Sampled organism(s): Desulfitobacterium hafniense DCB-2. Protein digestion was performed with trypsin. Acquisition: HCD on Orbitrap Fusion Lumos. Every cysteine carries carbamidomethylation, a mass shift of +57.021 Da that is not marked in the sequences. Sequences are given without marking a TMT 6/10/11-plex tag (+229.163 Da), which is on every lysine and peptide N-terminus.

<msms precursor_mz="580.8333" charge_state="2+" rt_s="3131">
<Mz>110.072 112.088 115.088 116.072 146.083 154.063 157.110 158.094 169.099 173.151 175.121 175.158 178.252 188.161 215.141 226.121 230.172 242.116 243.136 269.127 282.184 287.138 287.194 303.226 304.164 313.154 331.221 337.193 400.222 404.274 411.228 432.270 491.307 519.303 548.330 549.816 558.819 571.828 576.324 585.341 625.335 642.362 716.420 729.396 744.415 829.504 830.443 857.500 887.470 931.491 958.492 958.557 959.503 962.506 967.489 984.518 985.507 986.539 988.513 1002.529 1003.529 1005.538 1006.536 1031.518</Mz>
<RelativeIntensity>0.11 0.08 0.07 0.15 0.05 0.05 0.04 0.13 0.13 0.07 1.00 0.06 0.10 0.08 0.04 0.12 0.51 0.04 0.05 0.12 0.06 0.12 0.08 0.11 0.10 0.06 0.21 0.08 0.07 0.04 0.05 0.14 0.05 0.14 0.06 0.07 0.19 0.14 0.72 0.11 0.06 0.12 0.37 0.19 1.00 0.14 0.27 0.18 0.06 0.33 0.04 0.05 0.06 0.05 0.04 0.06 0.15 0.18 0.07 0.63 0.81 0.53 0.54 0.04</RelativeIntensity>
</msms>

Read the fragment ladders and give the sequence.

The precursor is at m/z 580.8333, its charge is 2+, and its neutral mass is 1159.652 Da.

Series: y; read from: C-terminus; start: water plus a proton (19.018):
y1 175.121: +156.103 = R
y2 304.164: +129.043 = E
y? 585.341: +281.177 = an unassigned stretch
y? 642.362: +57.021 = G
y? 729.396: +87.034 = S
y? 830.443: +101.047 = T
Subtract the last y ion from the whole peptide (MH+): 330.22 = T with the terminal +229.16

b series (read from the N-terminus; start 1.007, a proton):
b1 331.221: +330.214 = T with the terminal +229.16
b2 432.270: +101.049 = T
b3 519.303: +87.033 = S
b4 576.324: +57.021 = G
b6 744.415: +168.091 = a gap, perhaps A + P
b7 857.500: +113.085 = L/I
b8 986.539: +129.039 = E
Last b ion to whole peptide (MH+, less water): 156.11 = R

Together the steps give TTSG[168.091]LER, with each open stretch written as its mass. Mass does not tell L from I, so L stands for either.

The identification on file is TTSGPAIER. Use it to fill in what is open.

- PA: calculated 168.090, observed 168.091
Its calculated mass is 1159.640 Da, and the precursor gives 1159.652.

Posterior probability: 99%
Annotation:
175.12 y1
304.16 y2
585.34 y5
642.36 y6
729.40 y7
830.44 y8
331.22 b1
432.27 b2
519.30 b3
576.32 b4
744.42 b6
857.50 b7
986.54 b8
157.11 y1-H2O
158.09 y1-NH3
287.14 y2-NH3
400.22 y3-NH3
625.34 y6-NH3
303.23 a1
404.27 a2
491.31 a3
548.33 a4
716.42 a6
829.50 a7
571.83 p-H2O 2+
169.10 internal-PA
215.14 internal-IE-CO
226.12 internal-GPA
242.12 internal-SGP
243.14 internal-IE
282.18 internal-PAI
313.15 internal-SGPA
411.23 internal-PAIE
112.09 immonium R-NH3
230.17 whole tag